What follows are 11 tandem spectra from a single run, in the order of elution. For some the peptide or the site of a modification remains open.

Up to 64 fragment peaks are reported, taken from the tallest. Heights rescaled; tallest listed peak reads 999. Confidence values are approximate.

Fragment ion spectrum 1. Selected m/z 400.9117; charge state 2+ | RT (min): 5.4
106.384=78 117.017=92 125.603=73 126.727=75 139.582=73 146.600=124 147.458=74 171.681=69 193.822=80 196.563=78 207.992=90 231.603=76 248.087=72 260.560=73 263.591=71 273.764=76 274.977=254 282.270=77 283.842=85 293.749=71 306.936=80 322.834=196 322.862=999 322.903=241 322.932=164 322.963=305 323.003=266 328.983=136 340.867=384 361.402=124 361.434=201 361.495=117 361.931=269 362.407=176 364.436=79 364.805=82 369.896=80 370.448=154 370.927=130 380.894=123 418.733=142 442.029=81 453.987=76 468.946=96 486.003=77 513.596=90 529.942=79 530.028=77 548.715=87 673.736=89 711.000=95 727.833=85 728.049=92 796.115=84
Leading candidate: no peptide assigned
Neutral mass: 799.809 Da

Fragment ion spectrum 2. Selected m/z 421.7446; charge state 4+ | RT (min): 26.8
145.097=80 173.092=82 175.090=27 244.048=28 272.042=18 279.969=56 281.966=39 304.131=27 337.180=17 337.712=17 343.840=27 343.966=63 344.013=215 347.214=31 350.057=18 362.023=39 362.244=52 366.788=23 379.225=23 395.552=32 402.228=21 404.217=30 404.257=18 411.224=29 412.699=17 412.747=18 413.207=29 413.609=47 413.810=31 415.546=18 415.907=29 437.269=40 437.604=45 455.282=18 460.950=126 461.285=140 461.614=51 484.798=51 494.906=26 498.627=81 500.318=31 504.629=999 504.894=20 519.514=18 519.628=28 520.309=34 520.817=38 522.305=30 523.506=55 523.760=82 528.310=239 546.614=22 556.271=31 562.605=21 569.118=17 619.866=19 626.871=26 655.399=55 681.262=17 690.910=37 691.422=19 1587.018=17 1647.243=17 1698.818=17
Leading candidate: TAMAAAKAPTKAAPKQK
Reliability: 0.90
Chemical formula: C73H130N22O21S; Monoisotopic mass: 1682.9502 Da; Backbone bonds with an ion: 7 of 16; Neutral mass: 1682.949 Da
Fragment assignments:
145.097=80[a2+] 173.092=82[b2+] 175.090=27[?] 244.048=28[?] 272.042=18[?] 279.969=56[?] 281.966=39[?] 304.131=27[b3+] 337.180=17[?] 337.712=17[?] 343.840=27[?] 343.966=63[?] 344.013=215[?] 347.214=31[y10+++] 350.057=18[?] 362.023=39[?] 362.244=52[?] 366.788=23[?] 379.225=23[?] 395.552=32[b13+++] 402.228=21[?] 404.217=30[?] 404.257=18[?] 411.224=29[?] 412.699=17[?] 412.747=18[?] 413.207=29[?] 413.609=47[?] 413.810=31[?] 415.546=18[?] 415.907=29[?] 437.269=40[y13+++] 437.604=45[y13+++ 13C] 455.282=18[?] 460.950=126[y14+++] 461.285=140[y14+++ 13C] 461.614=51[?] 484.798=51[y9++] 494.906=26[?] 498.627=81[?] 500.318=31[y4+] 504.629=999[y15+++] 504.894=20[?] 519.514=18[?] 519.628=28[?] 520.309=34[y10++] 520.817=38[?] 522.305=30[?] 523.506=55[?] 523.760=82[?] 528.310=239[y16+++] 546.614=22[?] 556.271=31[?] 562.605=21[?] 569.118=17[?] 619.866=19[?] 626.871=26[?] 655.399=55[y13++] 681.262=17[?] 690.910=37[y14++] 691.422=19[?] 1587.018=17[?] 1647.243=17[?] 1698.818=17[?]

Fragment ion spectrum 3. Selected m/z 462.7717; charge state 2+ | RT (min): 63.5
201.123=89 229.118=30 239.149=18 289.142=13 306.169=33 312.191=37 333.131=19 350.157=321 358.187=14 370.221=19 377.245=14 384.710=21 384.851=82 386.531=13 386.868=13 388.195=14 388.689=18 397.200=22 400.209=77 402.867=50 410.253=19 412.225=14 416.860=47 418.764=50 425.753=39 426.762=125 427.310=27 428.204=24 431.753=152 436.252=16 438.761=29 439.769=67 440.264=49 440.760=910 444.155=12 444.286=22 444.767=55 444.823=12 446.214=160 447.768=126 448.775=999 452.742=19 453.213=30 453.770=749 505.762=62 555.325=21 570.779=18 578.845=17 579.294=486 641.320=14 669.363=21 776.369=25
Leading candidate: RVNGKHTL
Reliability: 0.35
Not ruled out: something unlisted - 0.65
Neutral mass: 923.529 Da
Fragment assignments:
201.123=89[?] 229.118=30[?] 239.149=18[b2-NH3+] 289.142=13[?] 306.169=33[?] 312.191=37[?] 333.131=19[?] 350.157=321[?] 358.187=14[?] 370.221=19[b3+] 377.245=14[?] 384.710=21[?] 384.851=82[?] 386.531=13[?] 386.868=13[?] 388.195=14[?] 388.689=18[?] 397.200=22[?] 400.209=77[?] 402.867=50[?] 410.253=19[?] 412.225=14[?] 416.860=47[?] 418.764=50[?] 425.753=39[?] 426.762=125[?] 427.310=27[?] 428.204=24[?] 431.753=152[?] 436.252=16[?] 438.761=29[?] 439.769=67[?] 440.264=49[?] 440.760=910[?] 444.155=12[?] 444.286=22[?] 444.767=55[?] 444.823=12[?] 446.214=160[?] 447.768=126[?] 448.775=999[?] 452.742=19[?] 453.213=30[?] 453.770=749[p-H2O++] 505.762=62[?] 555.325=21[b5+] 570.779=18[?] 578.845=17[?] 579.294=486[?] 641.320=14[?] 669.363=21[y6+] 776.369=25[?]

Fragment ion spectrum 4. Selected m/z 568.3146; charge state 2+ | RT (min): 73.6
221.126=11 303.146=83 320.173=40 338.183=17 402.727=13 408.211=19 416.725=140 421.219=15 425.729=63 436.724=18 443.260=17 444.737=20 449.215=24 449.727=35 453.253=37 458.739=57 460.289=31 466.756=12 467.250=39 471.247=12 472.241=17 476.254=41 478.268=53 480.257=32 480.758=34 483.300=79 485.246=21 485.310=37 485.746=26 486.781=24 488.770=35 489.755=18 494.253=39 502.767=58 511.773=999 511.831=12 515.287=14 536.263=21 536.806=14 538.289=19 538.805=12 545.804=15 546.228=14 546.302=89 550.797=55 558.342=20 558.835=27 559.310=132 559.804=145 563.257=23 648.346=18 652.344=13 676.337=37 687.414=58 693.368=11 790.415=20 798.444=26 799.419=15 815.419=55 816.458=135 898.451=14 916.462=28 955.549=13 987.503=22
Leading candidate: YRTTPGTLAR
Reliability: 0.70
Not ruled out: something unlisted - 0.30
Neutral mass: 1134.615 Da
Fragment assignments:
221.126=11[?] 303.146=83[b2-NH3+] 320.173=40[b2+] 338.183=17[?] 402.727=13[?] 408.211=19[?] 416.725=140[?] 421.219=15[b3+] 425.729=63[?] 436.724=18[?] 443.260=17[y4-NH3+] 444.737=20[?] 449.215=24[?] 449.727=35[?] 453.253=37[?] 458.739=57[?] 460.289=31[y4+] 466.756=12[?] 467.250=39[?] 471.247=12[?] 472.241=17[?] 476.254=41[?] 478.268=53[y9-NH3++] 480.257=32[?] 480.758=34[?] 483.300=79[?] 485.246=21[?] 485.310=37[?] 485.746=26[?] 486.781=24[y9++] 488.770=35[?] 489.755=18[?] 494.253=39[?] 502.767=58[?] 511.773=999[?] 511.831=12[?] 515.287=14[?] 536.263=21[?] 536.806=14[?] 538.289=19[?] 538.805=12[?] 545.804=15[?] 546.228=14[?] 546.302=89[?] 550.797=55[?] 558.342=20[?] 558.835=27[?] 559.310=132[p-H2O++] 559.804=145[p-NH3++] 563.257=23[?] 648.346=18[a6+] 652.344=13[?] 676.337=37[b6+] 687.414=58[?] 693.368=11[?] 790.415=20[?] 798.444=26[y8-H2O+] 799.419=15[y8-NH3+] 815.419=55[?] 816.458=135[y8+] 898.451=14[?] 916.462=28[?] 955.549=13[?] 987.503=22[?]

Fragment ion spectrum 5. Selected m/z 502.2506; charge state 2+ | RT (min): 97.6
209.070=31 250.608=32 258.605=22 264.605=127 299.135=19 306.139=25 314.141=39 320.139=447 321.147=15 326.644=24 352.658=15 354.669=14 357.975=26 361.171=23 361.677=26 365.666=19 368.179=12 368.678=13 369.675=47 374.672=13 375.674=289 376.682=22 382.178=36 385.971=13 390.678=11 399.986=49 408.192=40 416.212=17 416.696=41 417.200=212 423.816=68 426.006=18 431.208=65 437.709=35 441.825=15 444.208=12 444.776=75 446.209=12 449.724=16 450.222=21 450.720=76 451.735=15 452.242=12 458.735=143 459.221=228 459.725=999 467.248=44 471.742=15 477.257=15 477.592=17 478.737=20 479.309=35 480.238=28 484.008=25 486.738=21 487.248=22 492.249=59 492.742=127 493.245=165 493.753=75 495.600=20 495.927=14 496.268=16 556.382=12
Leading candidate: no peptide assigned
Neutral mass: 1002.487 Da

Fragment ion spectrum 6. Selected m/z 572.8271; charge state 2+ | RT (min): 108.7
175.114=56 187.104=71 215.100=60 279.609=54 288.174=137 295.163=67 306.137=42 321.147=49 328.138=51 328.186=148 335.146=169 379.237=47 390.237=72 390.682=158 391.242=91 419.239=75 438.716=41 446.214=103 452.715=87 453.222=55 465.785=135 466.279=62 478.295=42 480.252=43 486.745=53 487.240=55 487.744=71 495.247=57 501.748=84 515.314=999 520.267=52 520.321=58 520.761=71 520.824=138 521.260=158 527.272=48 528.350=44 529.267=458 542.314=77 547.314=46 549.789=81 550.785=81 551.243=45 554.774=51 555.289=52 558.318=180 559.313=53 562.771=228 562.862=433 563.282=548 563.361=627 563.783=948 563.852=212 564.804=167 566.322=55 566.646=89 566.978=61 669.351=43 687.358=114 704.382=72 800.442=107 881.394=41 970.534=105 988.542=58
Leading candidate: DVLLEPFRR
Reliability: 0.99
Chemical formula: C52H85N15O14; Monoisotopic mass: 1143.6400 Da; Backbone bonds with an ion: 7 of 8; Neutral mass: 1143.640 Da
Fragment assignments:
175.114=56[?] 187.104=71[?] 215.100=60[b2+] 279.609=54[?] 288.174=137[y4++] 295.163=67[?] 306.137=42[?] 321.147=49[?] 328.138=51[?] 328.186=148[b3+] 335.146=169[?] 379.237=47[?] 390.237=72[?] 390.682=158[?] 391.242=91[?] 419.239=75[?] 438.716=41[?] 446.214=103[?] 452.715=87[?] 453.222=55[?] 465.785=135[y7++] 466.279=62[?] 478.295=42[y3+] 480.252=43[?] 486.745=53[?] 487.240=55[?] 487.744=71[?] 495.247=57[?] 501.748=84[?] 515.314=999[y8++] 520.267=52[?] 520.321=58[?] 520.761=71[?] 520.824=138[?] 521.260=158[?] 527.272=48[?] 528.350=44[?] 529.267=458[?] 542.314=77[?] 547.314=46[?] 549.789=81[?] 550.785=81[?] 551.243=45[?] 554.774=51[?] 555.289=52[?] 558.318=180[y4-NH3+] 559.313=53[?] 562.771=228[?] 562.862=433[?] 563.282=548[?] 563.361=627[?] 563.783=948[?] 563.852=212[?] 564.804=167[?] 566.322=55[?] 566.646=89[?] 566.978=61[?] 669.351=43[?] 687.358=114[y5-NH3+] 704.382=72[y5+] 800.442=107[y6-NH3+] 881.394=41[?] 970.534=105[b8+] 988.542=58[?]

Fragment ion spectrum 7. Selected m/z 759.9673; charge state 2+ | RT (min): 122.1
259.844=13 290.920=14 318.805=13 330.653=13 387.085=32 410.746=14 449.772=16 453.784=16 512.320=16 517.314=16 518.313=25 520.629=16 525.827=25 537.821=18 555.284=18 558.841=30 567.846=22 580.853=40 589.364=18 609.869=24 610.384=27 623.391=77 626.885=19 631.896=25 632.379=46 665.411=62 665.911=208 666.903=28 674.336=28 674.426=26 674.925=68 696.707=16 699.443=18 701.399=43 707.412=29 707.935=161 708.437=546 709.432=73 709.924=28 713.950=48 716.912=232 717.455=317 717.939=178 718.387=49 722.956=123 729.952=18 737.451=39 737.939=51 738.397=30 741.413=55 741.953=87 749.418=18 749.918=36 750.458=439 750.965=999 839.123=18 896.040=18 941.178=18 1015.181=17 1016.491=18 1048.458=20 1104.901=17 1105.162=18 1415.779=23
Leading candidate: unidentified
Neutral mass: 1517.920 Da

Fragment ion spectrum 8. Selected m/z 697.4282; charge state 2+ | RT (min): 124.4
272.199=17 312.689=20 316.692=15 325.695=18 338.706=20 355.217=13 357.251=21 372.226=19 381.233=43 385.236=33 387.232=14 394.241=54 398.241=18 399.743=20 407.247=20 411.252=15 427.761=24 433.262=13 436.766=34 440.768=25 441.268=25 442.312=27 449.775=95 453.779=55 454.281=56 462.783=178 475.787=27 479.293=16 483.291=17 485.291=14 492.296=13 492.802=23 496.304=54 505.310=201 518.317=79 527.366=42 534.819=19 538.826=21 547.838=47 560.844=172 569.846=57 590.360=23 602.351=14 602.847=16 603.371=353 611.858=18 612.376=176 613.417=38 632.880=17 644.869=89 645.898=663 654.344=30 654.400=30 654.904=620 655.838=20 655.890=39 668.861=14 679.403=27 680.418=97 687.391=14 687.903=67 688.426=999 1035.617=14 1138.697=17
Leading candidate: no confident match
Neutral mass: 1392.842 Da

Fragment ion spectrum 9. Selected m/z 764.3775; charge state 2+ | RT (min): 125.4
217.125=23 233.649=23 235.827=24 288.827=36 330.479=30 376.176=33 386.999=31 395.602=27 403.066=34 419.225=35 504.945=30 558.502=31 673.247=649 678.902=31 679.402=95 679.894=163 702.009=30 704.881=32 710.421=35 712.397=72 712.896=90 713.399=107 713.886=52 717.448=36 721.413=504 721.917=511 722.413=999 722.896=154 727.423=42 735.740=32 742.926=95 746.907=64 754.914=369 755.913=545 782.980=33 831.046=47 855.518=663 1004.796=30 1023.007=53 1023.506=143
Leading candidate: not identified
Neutral mass: 1526.740 Da

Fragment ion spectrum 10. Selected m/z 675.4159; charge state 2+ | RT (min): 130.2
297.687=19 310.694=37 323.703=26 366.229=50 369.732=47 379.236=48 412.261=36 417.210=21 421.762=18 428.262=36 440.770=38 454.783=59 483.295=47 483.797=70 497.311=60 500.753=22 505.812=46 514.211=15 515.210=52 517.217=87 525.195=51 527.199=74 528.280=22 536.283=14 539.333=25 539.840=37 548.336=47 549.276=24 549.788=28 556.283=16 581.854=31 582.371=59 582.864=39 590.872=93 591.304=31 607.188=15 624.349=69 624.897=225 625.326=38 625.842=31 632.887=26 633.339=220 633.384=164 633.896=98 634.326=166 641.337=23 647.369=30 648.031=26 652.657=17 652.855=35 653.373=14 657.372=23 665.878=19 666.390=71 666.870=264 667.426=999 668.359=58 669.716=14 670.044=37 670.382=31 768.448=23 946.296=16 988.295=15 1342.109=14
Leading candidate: no peptide assigned
Neutral mass: 1348.817 Da

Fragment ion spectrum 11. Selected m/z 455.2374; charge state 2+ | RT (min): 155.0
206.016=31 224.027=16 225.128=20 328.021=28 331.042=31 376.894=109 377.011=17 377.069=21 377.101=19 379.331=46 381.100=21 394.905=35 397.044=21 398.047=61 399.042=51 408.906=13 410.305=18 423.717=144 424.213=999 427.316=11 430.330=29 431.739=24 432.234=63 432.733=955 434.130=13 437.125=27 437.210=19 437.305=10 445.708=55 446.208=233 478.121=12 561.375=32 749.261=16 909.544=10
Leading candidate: no peptide assigned
Neutral mass: 908.460 Da

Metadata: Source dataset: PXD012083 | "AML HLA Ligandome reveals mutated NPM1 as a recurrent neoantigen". Taxonomy: Homo sapiens. Conditions of this sample: material: peripheral blood mononuclear cells; clinical group: acute myeloid leukemia; extract: HLA-bound peptides (immunoprecipitation). A protease was not used on the sample before the peptides were measured. Fragmented by CID.